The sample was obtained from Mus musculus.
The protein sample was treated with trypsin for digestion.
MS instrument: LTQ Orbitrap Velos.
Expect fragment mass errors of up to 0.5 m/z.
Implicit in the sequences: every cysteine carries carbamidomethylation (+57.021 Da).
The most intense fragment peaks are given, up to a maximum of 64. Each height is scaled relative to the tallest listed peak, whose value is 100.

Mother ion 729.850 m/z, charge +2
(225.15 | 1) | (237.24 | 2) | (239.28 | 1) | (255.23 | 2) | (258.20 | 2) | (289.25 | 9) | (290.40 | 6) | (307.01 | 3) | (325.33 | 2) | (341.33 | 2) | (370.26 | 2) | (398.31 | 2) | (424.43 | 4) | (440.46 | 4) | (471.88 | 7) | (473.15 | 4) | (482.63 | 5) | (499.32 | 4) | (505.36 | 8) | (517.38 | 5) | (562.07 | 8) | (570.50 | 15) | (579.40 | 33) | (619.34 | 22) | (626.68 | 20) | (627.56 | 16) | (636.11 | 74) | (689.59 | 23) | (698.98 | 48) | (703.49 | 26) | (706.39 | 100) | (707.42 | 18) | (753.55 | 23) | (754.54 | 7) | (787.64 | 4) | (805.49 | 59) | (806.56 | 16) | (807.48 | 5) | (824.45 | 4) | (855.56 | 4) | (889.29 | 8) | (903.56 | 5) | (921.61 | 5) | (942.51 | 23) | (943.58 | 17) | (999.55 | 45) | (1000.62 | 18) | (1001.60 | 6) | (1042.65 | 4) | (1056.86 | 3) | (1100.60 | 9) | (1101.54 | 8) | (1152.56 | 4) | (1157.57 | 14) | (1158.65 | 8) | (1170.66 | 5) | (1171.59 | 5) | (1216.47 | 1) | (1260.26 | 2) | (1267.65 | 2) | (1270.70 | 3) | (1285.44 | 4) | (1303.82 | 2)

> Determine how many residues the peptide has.
Length: 14 residues.

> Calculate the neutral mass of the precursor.
Applying (m/z − 1.00728) × 2 yields 1457.685 Da.

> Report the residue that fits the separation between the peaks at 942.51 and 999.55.
A residue mass of 57.02, that of glycine (G), matches the observed gap of 57.04.

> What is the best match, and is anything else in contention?
  TSLGTGHVSNSENR (prob. 0.99)

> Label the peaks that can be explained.
289.25 y2
341.33 b4-H2O
471.88 y8^2+
499.32 b6-H2O
505.36 y4
517.38 b6
570.50 y11-H2O^2+
579.40 y11^2+
619.34 y5
636.11 y12^2+
706.39 y6
707.42 y6 isotope
753.55 b8
754.54 b8 isotope
805.49 y7
806.56 y7 isotope
942.51 y8
943.58 y8 isotope
999.55 y9
1000.62 y9 isotope
1100.60 y10
1101.54 y10 isotope
1152.56 b12-H2O
1157.57 y11
1158.65 y11 isotope
1170.66 b12
1267.65 b13-NH3
1270.70 y12

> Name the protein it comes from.
Junctional cadherin 5-associated protein (Jcad, Q5DTX6), residues 59 to 72.

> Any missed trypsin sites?
No, none.

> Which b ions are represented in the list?
b6, b8 and b12.